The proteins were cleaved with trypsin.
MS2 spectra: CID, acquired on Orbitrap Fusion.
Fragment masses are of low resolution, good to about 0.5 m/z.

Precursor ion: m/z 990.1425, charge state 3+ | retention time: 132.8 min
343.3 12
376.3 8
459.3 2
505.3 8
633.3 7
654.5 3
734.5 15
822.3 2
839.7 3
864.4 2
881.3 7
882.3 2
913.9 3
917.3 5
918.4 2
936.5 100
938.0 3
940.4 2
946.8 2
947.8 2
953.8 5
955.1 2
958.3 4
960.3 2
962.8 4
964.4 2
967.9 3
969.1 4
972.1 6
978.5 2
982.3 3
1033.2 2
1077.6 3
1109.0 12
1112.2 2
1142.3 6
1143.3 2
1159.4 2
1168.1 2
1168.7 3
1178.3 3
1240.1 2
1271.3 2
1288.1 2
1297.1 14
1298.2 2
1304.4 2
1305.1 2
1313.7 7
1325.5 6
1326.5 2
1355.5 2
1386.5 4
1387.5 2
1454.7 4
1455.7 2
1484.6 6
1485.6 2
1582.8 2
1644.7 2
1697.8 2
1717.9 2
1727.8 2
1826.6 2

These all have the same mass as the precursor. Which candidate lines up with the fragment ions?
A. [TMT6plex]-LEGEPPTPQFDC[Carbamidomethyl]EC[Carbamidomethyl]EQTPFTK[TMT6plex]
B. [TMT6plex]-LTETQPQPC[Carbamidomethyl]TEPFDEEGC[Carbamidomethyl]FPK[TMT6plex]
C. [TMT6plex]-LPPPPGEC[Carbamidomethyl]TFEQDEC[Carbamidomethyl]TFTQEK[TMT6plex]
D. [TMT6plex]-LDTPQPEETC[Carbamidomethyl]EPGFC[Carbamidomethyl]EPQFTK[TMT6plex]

C; [TMT6plex]-LPPPPGEC[Carbamidomethyl]TFEQDEC[Carbamidomethyl]TFTQEK[TMT6plex]. Matching b and y ions: 9 for A, 4 for B, 22 for C and 6 for D.

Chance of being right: 0.99
Annotation: 376.3 is y1 | 505.3 is y2 | 633.3 is y3 | 734.5 is y4 | 881.3 is y5 | 1386.5 is y9 | 822.3 is y11 2+ | 1313.7 is y20 2+ | 343.3 is b1 | 1077.6 is b8 | 1325.5 is b10 | 1454.7 is b11 | 1582.8 is b12 | 1697.8 is b13 | 913.9 is b14 2+ | 1297.1 is b20 2+ | 1109.0 is b17-H2O 2+ | 1288.1 is b20-H2O 2+ | 882.3 is y5 13C | 1326.5 is b10 13C | 1387.5 is y9 13C | 1455.7 is b11 13C